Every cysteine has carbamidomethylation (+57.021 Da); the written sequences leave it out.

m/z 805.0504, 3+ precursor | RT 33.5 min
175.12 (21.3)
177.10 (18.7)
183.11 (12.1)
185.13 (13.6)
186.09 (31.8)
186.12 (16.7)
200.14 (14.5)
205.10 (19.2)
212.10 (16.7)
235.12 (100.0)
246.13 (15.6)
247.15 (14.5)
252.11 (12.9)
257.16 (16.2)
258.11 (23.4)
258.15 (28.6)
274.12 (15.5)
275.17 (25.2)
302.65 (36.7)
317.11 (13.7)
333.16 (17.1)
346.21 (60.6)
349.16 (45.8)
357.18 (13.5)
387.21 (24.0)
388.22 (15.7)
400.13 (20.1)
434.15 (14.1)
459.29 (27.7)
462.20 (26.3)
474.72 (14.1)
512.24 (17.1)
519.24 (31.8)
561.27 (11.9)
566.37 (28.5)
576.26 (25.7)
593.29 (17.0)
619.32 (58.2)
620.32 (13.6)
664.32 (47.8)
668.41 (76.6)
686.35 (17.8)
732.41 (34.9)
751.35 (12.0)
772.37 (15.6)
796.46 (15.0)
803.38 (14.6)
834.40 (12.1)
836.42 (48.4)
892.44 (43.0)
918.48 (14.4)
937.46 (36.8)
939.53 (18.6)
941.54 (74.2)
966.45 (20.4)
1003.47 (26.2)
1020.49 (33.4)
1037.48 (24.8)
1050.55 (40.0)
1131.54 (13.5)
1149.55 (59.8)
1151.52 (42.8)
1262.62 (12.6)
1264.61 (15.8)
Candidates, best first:
1. PHNPFASTNANIEQCLCIAQK, 0.99
Formula: C102H161N31O33S2; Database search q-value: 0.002; Organism: Echinococcus multilocularis; Peptide ends: one end was not made by the enzyme; Residues the ladder does not order: P1-H2, P4-F5, T8-N9, Q20-K21
Peaks accounted for: int. IA 185.13 | int. NA 186.09 | int. NP 212.10 | b2 235.12 | int. CL-CO 246.13 | int. HN 252.11 | y2-H2O 257.16 | int. EQ 258.11 | y2-NH3 258.15 | int. CL 274.12 | y2 275.17 | y3 346.21 | b3 349.16 | int. NIE 357.18 | int. LCI 387.21 | int. CLC 434.15 | y4 459.29 | b9-H2O²⁺ 474.72 | b10²⁺ 519.24 | b11²⁺ 576.26 | b5 593.29 | y5 619.32 | b6 664.32 | y6 732.41 | b7 751.35 | y13-H2O²⁺ 772.37 | b8-H2O 834.40 | y7 892.44 | b9 966.45 | y8-NH3 1003.47 | y8 1020.49 | b10 1037.48 | y9-H2O 1131.54 | y9 1149.55 | b11 1151.52 | y10 1262.62 | b12 1264.61

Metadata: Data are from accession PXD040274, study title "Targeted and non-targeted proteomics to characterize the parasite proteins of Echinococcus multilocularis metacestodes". The specimen is from Echinococcus multilocularis. Experimental condition: material: metacestode vesicle tissue; method: nanoLC C18, Q Exactive, data-dependent label-free. The proteins had been digested by trypsin. Frag. method: HCD.